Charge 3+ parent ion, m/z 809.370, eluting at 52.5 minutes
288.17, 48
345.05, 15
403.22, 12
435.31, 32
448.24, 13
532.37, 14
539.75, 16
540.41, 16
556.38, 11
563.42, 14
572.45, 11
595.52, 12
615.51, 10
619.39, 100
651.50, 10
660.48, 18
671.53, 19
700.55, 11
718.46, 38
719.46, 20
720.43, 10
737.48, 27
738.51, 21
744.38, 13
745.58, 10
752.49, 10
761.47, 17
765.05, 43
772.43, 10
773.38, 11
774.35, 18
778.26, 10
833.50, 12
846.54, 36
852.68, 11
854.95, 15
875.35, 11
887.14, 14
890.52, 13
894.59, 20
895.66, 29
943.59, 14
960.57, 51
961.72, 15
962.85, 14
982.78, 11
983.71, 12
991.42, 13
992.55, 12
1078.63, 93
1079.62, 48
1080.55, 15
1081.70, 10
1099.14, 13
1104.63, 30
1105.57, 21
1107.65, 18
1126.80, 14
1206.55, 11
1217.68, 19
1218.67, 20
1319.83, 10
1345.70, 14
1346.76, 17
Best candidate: (cam)-GDFAKANNNDNTFNQVSEDLR (confidence 60%); or GD(cam)FAKANNNDNTFNQVSEDLR (confidence 10%)
Interpreted peaks (best match): 619.39 = y5 | 960.57 = y8 | 288.17 = y2 | 718.46 = y6 | 846.54 = y7 | 1104.63 = b10 | 895.66 = b16-18^2 | 1105.57 = b10 M+1 | 1218.67 = b11 | 1107.65 = y9 | 660.48 = b12^2 or y17^3 | 761.47 = b7 | 854.95 = b15^2 | 961.72 = y8 M+1 | 1126.80 = b20^2 | 532.37 = y4 | 890.52 = y15^2 | 744.38 = b7-17 | 448.24 = b4 | 1099.14 = y19^2 | 833.50 = y14^2 | 403.22 = y3 | 875.35 = b8 | 651.50 = b12-18^2

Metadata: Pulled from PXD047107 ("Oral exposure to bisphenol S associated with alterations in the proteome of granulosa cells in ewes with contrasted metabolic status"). Taxonomy: Ovis aries. Experimental condition: strain: Ile-de-France; material: granulosa cells from preovulatory follicles; fraction: gel band 3. Proteins were proteolysed with trypsin. Mass spectrometer: LTQ Orbitrap Velos. MS2 resolution: low (0.5 m/z tolerance).